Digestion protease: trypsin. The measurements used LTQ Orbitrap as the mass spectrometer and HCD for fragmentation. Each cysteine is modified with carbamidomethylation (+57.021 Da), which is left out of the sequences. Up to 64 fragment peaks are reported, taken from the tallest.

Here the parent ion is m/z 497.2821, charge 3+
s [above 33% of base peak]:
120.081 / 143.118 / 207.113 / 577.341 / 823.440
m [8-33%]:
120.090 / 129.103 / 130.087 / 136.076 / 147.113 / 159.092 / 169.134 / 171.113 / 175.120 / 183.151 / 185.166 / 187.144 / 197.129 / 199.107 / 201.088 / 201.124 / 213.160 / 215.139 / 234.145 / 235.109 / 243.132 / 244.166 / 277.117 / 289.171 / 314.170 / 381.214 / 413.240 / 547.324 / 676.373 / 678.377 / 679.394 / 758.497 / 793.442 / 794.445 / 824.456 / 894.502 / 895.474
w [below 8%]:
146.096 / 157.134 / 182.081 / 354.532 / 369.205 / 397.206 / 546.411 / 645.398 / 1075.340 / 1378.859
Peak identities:
* 120.081 = Imm-F
* 129.103 = y1-H2O
* 130.087 = y1-NH3
* 147.113 = y1
* 185.166 = a2
* 213.160 = b2
* 234.145 = y2
* 289.171 = y5^2+
* 314.170 = int LEA
* 381.214 = y3
* 413.240 = b4
* 577.341 = y5
* 678.377 = y6
* 794.445 = b8-H2O
Best candidate: VLEALTGQTPVFSK (99%)
Elemental formula: C68H112N16O21; Share of listed intensity explained: 39%; Bond coverage: 7 of 13; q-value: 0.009; Residues whose order the peaks leave open: V1-L2, E3-A4, L5-Q8, P10-V11